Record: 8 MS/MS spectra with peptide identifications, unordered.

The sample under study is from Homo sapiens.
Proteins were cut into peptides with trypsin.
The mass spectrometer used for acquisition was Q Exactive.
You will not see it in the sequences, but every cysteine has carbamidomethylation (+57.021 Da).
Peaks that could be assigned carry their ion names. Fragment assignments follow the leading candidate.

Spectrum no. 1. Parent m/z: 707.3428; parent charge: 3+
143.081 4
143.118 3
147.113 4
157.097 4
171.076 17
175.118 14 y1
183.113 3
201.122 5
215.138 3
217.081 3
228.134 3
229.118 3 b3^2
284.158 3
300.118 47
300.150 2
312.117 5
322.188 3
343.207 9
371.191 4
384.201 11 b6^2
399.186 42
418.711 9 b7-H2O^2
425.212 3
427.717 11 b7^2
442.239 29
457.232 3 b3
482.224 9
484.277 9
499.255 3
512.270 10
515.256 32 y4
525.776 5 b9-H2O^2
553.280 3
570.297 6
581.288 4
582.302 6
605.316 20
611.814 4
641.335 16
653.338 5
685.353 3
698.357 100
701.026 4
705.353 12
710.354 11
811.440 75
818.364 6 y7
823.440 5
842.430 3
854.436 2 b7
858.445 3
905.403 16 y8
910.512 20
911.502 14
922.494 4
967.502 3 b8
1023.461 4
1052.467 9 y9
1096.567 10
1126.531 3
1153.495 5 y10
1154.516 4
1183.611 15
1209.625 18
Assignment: RHYPVNSITFSSTDPQDR
Match confidence: 99%
Runners-up: n/a
Formula: C91H138N28O31
Cleavages seen: 9 of 17
Order taken from the database: R1-Y3, P4-N6, S12-D14, P15-D17

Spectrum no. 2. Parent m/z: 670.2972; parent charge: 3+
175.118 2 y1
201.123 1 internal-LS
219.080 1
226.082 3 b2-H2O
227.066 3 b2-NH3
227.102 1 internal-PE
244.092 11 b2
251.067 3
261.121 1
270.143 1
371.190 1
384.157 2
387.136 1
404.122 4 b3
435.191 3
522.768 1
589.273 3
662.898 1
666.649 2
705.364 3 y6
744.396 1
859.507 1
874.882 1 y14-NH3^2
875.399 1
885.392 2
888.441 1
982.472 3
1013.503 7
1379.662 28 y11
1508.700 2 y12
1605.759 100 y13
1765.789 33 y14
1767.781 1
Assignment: DQCPEPCRFNAVCLSR
Match confidence: 90%
Runners-up: n/a
Formula: C81H129N27O27S3
Cleavages seen: 6 of 15
Order taken from the database: D1-Q2, P6-N10, A11-S15

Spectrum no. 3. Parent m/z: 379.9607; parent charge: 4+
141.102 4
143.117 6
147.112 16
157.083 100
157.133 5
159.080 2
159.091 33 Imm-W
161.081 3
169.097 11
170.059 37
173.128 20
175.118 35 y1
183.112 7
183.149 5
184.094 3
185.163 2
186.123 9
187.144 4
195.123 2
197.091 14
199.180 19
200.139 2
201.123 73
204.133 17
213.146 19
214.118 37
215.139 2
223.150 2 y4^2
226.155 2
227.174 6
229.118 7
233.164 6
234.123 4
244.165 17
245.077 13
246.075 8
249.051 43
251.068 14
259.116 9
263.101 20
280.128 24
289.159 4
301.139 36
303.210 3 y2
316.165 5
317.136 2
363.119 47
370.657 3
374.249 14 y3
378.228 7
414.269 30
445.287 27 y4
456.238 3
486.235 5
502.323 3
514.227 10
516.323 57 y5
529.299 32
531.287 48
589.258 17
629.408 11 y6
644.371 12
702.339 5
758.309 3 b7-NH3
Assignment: WSSKGNDIIAAAKR
Match confidence: 90%
Runners-up: n/a
Formula: C66H109N21O20
Cleavages seen: 6 of 13
Order taken from the database: W1-I8

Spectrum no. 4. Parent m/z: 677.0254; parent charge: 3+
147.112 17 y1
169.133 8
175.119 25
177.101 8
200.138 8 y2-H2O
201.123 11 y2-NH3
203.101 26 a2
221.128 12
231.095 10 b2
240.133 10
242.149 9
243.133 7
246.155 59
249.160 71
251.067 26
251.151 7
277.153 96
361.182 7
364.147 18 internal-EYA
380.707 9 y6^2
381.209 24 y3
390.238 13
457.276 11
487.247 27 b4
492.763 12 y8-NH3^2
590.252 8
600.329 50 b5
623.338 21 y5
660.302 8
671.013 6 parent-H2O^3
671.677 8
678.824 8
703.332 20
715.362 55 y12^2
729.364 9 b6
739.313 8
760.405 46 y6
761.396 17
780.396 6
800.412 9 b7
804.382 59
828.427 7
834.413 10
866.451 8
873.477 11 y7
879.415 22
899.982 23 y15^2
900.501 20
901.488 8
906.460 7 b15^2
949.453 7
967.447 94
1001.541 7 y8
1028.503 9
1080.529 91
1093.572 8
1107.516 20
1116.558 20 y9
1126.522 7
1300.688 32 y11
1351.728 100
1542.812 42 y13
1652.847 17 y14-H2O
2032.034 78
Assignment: TEKQLEAIDQLHLEYAK
Match confidence: 99%
Runners-up: n/a
Formula: C90H145N23O30
Cleavages seen: 13 of 16
Order taken from the database: T1-E2, K3-Q4, L13-E14

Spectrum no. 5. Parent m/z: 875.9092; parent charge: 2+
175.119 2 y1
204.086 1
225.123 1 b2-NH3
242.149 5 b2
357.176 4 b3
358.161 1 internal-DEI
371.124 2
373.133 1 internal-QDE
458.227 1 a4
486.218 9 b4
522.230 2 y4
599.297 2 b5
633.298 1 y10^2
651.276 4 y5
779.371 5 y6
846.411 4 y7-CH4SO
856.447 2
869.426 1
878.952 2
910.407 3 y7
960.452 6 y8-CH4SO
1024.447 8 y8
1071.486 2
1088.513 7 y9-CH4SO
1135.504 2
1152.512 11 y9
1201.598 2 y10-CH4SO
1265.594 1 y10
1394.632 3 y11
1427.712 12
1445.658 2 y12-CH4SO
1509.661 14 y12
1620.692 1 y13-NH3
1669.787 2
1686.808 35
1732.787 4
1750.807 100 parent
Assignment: LQDEIQNMKEEM[Oxidation]AR
Match confidence: 99%
Runners-up: n/a
Formula: C70H119N21O27S2
Cleavages seen: 10 of 13
Order taken from the database: L1-Q2, E11-A13

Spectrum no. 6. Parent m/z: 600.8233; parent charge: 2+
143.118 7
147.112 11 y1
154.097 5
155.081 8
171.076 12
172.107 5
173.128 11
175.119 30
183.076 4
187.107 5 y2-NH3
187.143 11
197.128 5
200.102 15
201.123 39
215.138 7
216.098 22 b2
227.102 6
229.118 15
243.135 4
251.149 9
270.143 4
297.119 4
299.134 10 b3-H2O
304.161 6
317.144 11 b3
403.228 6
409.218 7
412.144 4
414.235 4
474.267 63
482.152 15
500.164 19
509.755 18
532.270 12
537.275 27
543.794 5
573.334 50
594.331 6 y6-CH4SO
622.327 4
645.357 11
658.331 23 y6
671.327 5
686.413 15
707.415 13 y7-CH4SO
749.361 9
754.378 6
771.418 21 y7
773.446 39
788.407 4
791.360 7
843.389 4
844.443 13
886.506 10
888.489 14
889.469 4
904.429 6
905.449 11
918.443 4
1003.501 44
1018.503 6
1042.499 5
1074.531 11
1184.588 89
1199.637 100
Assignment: TNTLLGHLM[Oxidation]GK
Match confidence: 90%
Runners-up: n/a
Formula: C51H89N15O16S
Cleavages seen: 5 of 10
Order taken from the database: T1-N2, G6-G10

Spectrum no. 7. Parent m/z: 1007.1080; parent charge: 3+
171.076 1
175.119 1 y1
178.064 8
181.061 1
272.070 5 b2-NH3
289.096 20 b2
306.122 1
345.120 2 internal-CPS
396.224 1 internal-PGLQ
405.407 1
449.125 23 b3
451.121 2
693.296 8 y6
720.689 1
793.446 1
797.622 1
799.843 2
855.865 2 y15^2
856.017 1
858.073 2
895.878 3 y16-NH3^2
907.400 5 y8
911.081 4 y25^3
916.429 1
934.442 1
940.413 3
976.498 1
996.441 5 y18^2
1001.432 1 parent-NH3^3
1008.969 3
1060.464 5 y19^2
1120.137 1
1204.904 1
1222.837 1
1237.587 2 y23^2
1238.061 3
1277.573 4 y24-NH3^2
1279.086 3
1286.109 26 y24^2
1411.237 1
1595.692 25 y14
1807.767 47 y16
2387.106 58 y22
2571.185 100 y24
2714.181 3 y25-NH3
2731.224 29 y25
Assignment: CQCPSPGLQLAPDGRTCVDVDECATGR
Match confidence: 90%
Runners-up: n/a
Formula: C119H195N39O45S4
Cleavages seen: 12 of 26
Order taken from the database: C1-Q2, P6-L8, L10-A11, G14-D19, V20-D21, E22-G26

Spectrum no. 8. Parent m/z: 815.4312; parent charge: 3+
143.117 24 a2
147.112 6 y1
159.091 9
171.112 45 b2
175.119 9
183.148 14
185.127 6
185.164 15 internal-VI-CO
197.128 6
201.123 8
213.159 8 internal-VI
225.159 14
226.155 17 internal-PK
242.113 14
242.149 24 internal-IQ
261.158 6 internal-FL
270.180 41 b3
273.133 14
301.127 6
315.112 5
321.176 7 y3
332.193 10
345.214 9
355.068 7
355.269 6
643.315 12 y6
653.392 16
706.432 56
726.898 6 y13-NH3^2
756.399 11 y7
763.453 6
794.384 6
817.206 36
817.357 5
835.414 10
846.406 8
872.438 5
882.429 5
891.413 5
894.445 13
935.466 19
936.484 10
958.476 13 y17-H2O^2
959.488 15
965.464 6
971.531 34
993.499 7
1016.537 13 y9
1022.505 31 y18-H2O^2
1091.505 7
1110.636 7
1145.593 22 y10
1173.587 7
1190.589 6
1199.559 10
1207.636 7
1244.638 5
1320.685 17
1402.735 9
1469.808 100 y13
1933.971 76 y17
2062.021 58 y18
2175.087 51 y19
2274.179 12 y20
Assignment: VAVIQFSDDPKVEFLLNAHSSK
Match confidence: 99%
Runners-up: n/a
Formula: C111H174N28O34
Cleavages seen: 11 of 21
Order taken from the database: V1-A2, F6-D9, P10-V12, F14-L15, N17-H19